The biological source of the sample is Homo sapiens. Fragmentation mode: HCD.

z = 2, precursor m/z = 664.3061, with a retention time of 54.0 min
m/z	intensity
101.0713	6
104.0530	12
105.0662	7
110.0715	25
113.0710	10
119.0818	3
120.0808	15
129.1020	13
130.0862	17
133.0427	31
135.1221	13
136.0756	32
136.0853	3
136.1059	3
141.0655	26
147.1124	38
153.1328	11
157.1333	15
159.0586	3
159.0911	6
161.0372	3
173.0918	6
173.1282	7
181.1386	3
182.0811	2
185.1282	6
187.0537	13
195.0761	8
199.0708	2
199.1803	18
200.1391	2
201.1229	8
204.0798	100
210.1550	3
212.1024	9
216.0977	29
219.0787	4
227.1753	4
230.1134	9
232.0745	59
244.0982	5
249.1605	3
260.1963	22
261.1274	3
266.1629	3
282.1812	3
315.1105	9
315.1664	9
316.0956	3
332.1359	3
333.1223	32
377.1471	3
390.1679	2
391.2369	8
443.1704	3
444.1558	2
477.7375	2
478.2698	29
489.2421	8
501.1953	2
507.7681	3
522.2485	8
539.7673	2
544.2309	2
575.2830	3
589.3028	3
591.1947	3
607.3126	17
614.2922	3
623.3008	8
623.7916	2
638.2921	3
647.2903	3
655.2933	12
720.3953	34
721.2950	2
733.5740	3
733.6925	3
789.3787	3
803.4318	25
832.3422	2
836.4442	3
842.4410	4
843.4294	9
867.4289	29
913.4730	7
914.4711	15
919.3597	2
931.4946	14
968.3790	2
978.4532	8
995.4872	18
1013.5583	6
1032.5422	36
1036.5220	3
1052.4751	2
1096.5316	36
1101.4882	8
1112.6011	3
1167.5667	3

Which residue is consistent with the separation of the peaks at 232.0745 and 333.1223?
It works out to 101.0478, which fits threonine (T) (residue mass 101.0477).

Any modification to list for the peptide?
Yes. What should be reported: carbamidomethylation on C1 and oxidation on M5.

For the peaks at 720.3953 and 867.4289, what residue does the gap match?
With a residue mass of 147.0354, methionine (M) with oxidation matches the gap of 147.0336.

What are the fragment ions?
147.1124 [y1]; 260.1963 [y2]; 391.2369 [y3]; 478.2698 [y4]; 607.3126 [y5]; 720.3953 [y6]; 867.4289 [y7]; 995.4872 [y8]; 1096.5316 [y9]; 1167.5667 [y10]; 232.0745 [b2]; 333.1223 [b3]; 721.2950 [b6]; 129.1020 [y1-H2O]; 130.0862 [y1-NH3]; 589.3028 [y5-H2O]; 803.4318 [y7-CH4SO]; 931.4946 [y8-CH4SO]; 978.4532 [y8-NH3]; 489.2421 [y8-H2O 2+]; 1032.5422 [y9-CH4SO]; 539.7673 [y9-H2O 2+]; 575.2830 [y10-H2O 2+]; 315.1105 [b3-H2O]; 443.1704 [b4-H2O]; 444.1558 [b4-NH3]; 591.1947 [b5-NH3]; 919.3597 [b8-H2O]; 133.0427 [a1]; 204.0798 [a2]; 655.2933 [prec-H2O 2+]; 173.0918 [int AT]; 212.1024 [int TQ-H2O]; 219.0787 [int SM]; 230.1134 [int TQ]; 261.1274 [int M[Oxidation]L]; 377.1471 [int TQM[Oxidation]]; 390.1679 [int M[Oxidation]LE]; 101.0713 [imm Q]; 104.0530 [imm M]

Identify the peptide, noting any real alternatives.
{"C[Carbamidomethyl]ATQM[Oxidation]LESMIK": "near certain"}

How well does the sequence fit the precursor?
The calculated value is m/z 664.3064, and the resulting error is -0.4 ppm.

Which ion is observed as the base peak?
That peak, m/z 204.0798, is a2: the first 2 residues (CA), charge 1+, minus CO.

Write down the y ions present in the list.
y1, y2, y3, y4, y5, y6, y7, y8, y9 and y10.

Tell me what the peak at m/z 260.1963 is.
m/z 260.1963 represents y2, namely the last 2 residues (IK), charge 1+.